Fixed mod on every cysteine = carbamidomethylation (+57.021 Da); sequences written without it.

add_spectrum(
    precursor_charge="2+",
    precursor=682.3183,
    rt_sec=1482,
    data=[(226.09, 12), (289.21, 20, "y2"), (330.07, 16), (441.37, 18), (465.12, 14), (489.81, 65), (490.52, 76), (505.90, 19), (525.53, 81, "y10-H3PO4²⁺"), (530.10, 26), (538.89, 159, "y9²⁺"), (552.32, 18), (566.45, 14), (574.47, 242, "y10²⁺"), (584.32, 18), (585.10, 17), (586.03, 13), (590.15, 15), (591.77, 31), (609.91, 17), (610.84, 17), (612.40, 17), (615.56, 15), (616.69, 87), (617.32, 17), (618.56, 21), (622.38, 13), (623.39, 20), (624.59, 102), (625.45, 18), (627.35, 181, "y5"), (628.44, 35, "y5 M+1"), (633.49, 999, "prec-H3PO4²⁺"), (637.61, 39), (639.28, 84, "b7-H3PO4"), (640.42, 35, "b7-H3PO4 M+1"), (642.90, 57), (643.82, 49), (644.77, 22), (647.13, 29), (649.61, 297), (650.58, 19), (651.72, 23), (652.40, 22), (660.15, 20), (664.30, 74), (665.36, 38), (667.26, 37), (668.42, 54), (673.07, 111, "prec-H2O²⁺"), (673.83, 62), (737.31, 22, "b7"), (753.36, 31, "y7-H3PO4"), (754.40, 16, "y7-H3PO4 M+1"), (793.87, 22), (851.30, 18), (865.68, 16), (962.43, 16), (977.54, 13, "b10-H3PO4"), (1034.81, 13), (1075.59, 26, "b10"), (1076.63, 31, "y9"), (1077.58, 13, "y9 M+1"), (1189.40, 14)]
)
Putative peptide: SEAPKGS(+79.97)PQINR
P(correct): 0.99
Modifications: phosphorylation on S7; Chemical formula: C53H91N18O22P; Calculated monoisotopic mass: 1362.6293 Da; Precursor mass error: -5.3 ppm; Explained intensity: 56%; Organism: Mus musculus; Measured neutral mass: 1362.622 Da

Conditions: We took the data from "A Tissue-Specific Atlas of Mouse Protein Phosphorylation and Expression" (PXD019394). In terms of species, the sample is from Mus musculus. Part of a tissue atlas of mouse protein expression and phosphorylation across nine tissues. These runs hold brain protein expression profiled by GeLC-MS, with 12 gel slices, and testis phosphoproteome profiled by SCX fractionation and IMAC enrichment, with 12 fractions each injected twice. Tissue protein extracts separated by SDS-PAGE (65 µg), gel slices digested in-gel with trypsin; phosphopeptides enriched by SCX fractionation and IMAC; LC-MS/MS on LTQ-Velos-Orbitrap. Conditions of this sample: run type: fraction series; material: testis; extract: phosphopeptides, SCX-IMAC enrichment; fraction: 10. Proteolysis was carried out with trypsin. These are CID spectra. MS2 resolution: low (0.5 m/z tolerance).